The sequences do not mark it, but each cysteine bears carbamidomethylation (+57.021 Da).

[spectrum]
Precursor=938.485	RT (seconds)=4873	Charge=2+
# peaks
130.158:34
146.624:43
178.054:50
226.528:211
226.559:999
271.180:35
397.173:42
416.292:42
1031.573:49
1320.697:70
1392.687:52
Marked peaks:
y4 416.292
y10 1031.573
y13 1320.697
b4-NH3 397.173
Best match: QVGEAASAMSVSGVWGVIK (toss-up)
Measured neutral mass: 1874.955 Da

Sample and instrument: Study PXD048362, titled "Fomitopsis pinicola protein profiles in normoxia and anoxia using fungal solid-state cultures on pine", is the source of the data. The sample material stems from Fomitopsis pinicola. Protein cleavage by trypsin. Instrument = Orbitrap Exploris 480.